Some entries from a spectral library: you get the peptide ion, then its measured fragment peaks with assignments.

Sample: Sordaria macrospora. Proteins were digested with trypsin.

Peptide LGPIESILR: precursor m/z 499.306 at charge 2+
70.062 : 580
72.081 : 573
72.089 : 376
74.061 : 100
84.045 : 112 imm. E-18
84.081 : 402
102.055 : 153 imm. E
102.063 : 109
112.048 : 196
120.081 : 748
126.460 : 101
127.087 : 811 internal GP-28
129.054 : 1001
129.102 : 955
130.086 : 263
136.076 : 125
141.164 : 983
143.118 : 473 a2
147.065 : 974
147.112 : 410
155.081 : 1575 internal GP
169.195 : 875
171.113 : 672 b2
171.186 : 6436
171.201 : 309
173.128 : 435 internal SI-28
175.119 : 1316 y1
183.149 : 5845 internal PI-28
197.226 : 102
199.180 : 731
201.122 : 388 internal SI
204.135 : 404
211.144 : 1910 internal PI
215.139 : 207 internal IE-28
221.081 : 416
240.170 : 617 a3
243.135 : 131 internal IE
267.149 : 102
268.166 : 1003 b3
271.174 : 113 y2-17
280.166 : 191
288.202 : 375 y2
294.180 : 109
315.202 : 552
317.175 : 364
340.186 : 416 internal PIE
353.254 : 462
369.204 : 121
397.207 : 158 internal GPIE
401.288 : 444 y3
414.252 : 3120 y7^2
442.762 : 300 y8^2
488.318 : 3218 y4
599.350 : 744 y5-18
601.277 : 102
617.361 : 10000 y5
730.445 : 3938 y6
740.431 : 100
771.457 : 414
787.353 : 343
815.468 : 127
827.494 : 1445 y7
884.518 : 2201 y8
Certainty: near certain

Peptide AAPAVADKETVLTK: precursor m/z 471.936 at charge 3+
101.069 : 618
102.056 : 867 imm. E
110.072 : 5010
115.087 : 8164 a2
120.081 : 500
129.102 : 5420 y1-18
130.086 : 1892 y1-17
141.102 : 4272 internal AP-28
143.081 : 4597 b2
143.118 : 1300 internal AV-28
147.113 : 2896 y1
148.060 : 938
157.134 : 591
169.097 : 7085 internal AP
171.113 : 1255 internal AV
175.119 : 1170
201.124 : 485 internal TV
209.139 : 882
226.118 : 497
230.114 : 574
230.150 : 819 y2-18
237.134 : 754
240.134 : 714 b3
247.128 : 654
248.160 : 3914 y2
268.165 : 2734 internal PAV
317.176 : 685
339.202 : 1169 internal APAV
361.244 : 2057 y3
377.198 : 487
409.755 : 964 y7^2
418.576 : 1309
424.578 : 7012 y12^3
435.233 : 1177
442.248 : 578
454.227 : 1954 internal PAVAD
460.315 : 983 y4
487.325 : 568
493.777 : 639 y9-18^2
548.318 : 2065
561.364 : 2544 y5
567.368 : 465
578.831 : 542 y11-18^2
582.246 : 590
582.330 : 502
587.837 : 5107 y11^2
596.308 : 585 b7
614.321 : 1396
615.335 : 989
644.325 : 687
659.375 : 594
661.404 : 1832
688.368 : 767
690.403 : 2690 y6
696.427 : 542
757.408 : 752
798.460 : 453
818.496 : 1372 y7
911.485 : 917
933.524 : 1986 y8
1004.563 : 7207 y9
1024.553 : 795
1103.630 : 8086 y10
1271.720 : 10000 y12
Certainty: near certain

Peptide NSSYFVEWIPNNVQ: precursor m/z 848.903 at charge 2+
120.079 : 926 imm. F
129.102 : 284
130.050 : 2054 y1-17
136.075 : 928 imm. Y
147.076 : 4084 y1
159.092 : 643 imm. W
174.088 : 223 a2
183.149 : 229
201.124 : 454
202.082 : 1393 b2
212.103 : 1818 internal PN
214.118 : 437 internal NV
215.140 : 220
219.148 : 260
229.092 : 389 internal NN
229.118 : 386 y2-17
246.143 : 1098 y2
253.093 : 371
271.104 : 1202 b3-18
298.150 : 345
311.137 : 689 internal YF
320.122 : 241
326.145 : 5610 internal PNN
328.162 : 548 internal NNV
356.155 : 388
360.188 : 533 y3
363.167 : 379
371.241 : 264
376.185 : 429 internal FVE
380.195 : 403
397.218 : 2546
398.169 : 257 internal SYF
408.190 : 995
413.236 : 288
425.215 : 6763 internal PNNV
434.167 : 941 b4-18
435.159 : 262
538.294 : 742
554.255 : 2283 y5-17
562.271 : 256
571.282 : 10000 y5
581.231 : 241 b5-18
582.232 : 440
599.242 : 394 b5
608.267 : 240
663.269 : 251
680.304 : 598 b6-18
682.288 : 224
684.369 : 2230 y6
698.313 : 592 b6
792.327 : 258
810.335 : 490 b7-17
827.350 : 264 b7
908.471 : 807
982.552 : 646
995.407 : 244
996.413 : 787 b8-17
997.397 : 557
1013.444 : 343 b8
1014.423 : 728
1109.495 : 286 b9-17
1110.513 : 289
1126.520 : 222 b9
1127.513 : 699
Certainty: near certain

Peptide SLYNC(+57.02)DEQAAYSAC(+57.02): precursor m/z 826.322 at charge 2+
116.015 : 264
129.102 : 338
133.043 : 1119 imm. C(cam)
136.075 : 3364 imm. Y
147.112 : 239
159.076 : 185 internal SA
162.022 : 913
173.128 : 865 a2
179.048 : 10000 y1
197.677 : 201
201.123 : 837 b2
207.112 : 296 internal AY-28
233.092 : 677
235.107 : 256 internal AY
244.165 : 462
250.085 : 3726 y2
276.063 : 163 internal C(+57.02)D
278.113 : 295 internal YN
283.140 : 161
298.140 : 155
304.128 : 941 internal AYS-18
322.138 : 212 internal AYS
337.117 : 1700 y3
346.175 : 273 b3-18
375.163 : 308
390.107 : 204 internal NC(+57.02)D
393.176 : 132 internal AAYS
433.208 : 147
478.231 : 211 b4
500.179 : 879 y4
505.694 : 330
519.150 : 381 internal NC(+57.02)DE
533.166 : 207 internal C(+57.02)DEQ
541.216 : 234
553.176 : 218
638.260 : 224 b5
647.207 : 228
700.378 : 156
718.240 : 183
753.285 : 228 b6
762.333 : 596
789.276 : 226
794.390 : 136
810.270 : 166
824.461 : 1029
829.426 : 416
864.293 : 172
881.296 : 209
882.321 : 163 b7
899.363 : 167 y8
900.460 : 508
952.337 : 397
992.384 : 183 b8-18
1010.385 : 568 b8
1041.438 : 146
1046.373 : 154
1063.441 : 639
1064.367 : 210
1081.419 : 754 b9
1117.418 : 154
1134.426 : 399
1147.542 : 201
1152.451 : 767 b10
1263.639 : 185
Certainty: near certain

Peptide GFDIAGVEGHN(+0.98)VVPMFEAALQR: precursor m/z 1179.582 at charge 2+
175.115 : 568
198.518 : 164
201.125 : 167
303.178 : 249 y2
320.124 : 1440 b3
405.213 : 283
416.265 : 303 y3
428.288 : 211
439.159 : 210 internal EGHN(+0.98)
487.301 : 196 y4
533.273 : 194 a6
547.250 : 164
558.337 : 870 y5
561.265 : 224 b6
595.247 : 172
614.257 : 208
632.340 : 206 a7
637.304 : 339
660.340 : 174 b7
673.355 : 156
687.381 : 202 y6
727.341 : 521
789.382 : 209 b8
793.387 : 194
834.444 : 285 y7
919.471 : 187
928.457 : 614
955.461 : 417 a10
963.480 : 151 y18^2
963.985 : 433
965.477 : 193 y8
983.460 : 688 b10
1020.529 : 579
1062.541 : 10000 y9
1098.481 : 1830 b11
1111.614 : 1570
1161.607 : 2666 y10
1169.565 : 159 a12
1170.580 : 204 precursor-18^2
1171.090 : 569 precursor-17^2
1197.561 : 952 b12
1198.553 : 989
1224.690 : 166
1260.675 : 1948 y11
1268.639 : 219
1269.615 : 231
1296.627 : 3616 b13
1375.705 : 2649 y12
1512.795 : 803
1513.768 : 1234
1525.718 : 158
1569.792 : 1371 y14
1570.784 : 2629
1681.815 : 476 y15-17
1698.841 : 1830 y15
1700.814 : 158
1798.901 : 244
1801.833 : 186
1837.934 : 1311
1853.903 : 360
1854.919 : 1379 y17
1924.928 : 195 b19-18
1925.941 : 654 y18
2184.009 : 159 b21
Certainty: near certain

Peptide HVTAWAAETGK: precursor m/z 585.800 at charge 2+
83.060 : 112
84.081 : 590 imm. K-17
102.055 : 259 imm. E
110.072 : 5747 imm. H
129.102 : 1087 y1-18
130.086 : 318 y1-17
138.066 : 800
147.113 : 733 y1
159.091 : 387 imm. W
164.118 : 995
186.123 : 401 y2-18
192.113 : 369
196.451 : 159
204.134 : 1552 y2
209.140 : 10000 a2
237.135 : 7241 b2
258.124 : 240 internal AW
276.145 : 931
302.164 : 134
305.182 : 2297 y3
329.160 : 309 internal AWA
338.182 : 454 b3
359.168 : 385 internal TAW
391.209 : 301 b4-18
398.201 : 114
409.218 : 339 b4
412.197 : 119
416.215 : 444 y4-18
430.207 : 499 internal TAWA
434.225 : 890 y4
458.200 : 111 internal WAAE
473.251 : 110
483.230 : 381
487.250 : 106 y5-18
501.243 : 410
505.264 : 1331 y5
541.235 : 111
558.283 : 157 y6-18
567.304 : 122 a5
595.295 : 404 b5
612.276 : 370
630.285 : 248
648.314 : 115
666.337 : 958 b6
731.324 : 176
737.368 : 701 b7
762.376 : 1340 y7
789.361 : 100
833.412 : 1135 y8
866.405 : 506 b8
898.442 : 152
916.450 : 839 y9-18
934.462 : 6982 y9
1015.521 : 170 y10-18
1033.529 : 1714 y10
1151.588 : 2566
Certainty: near certain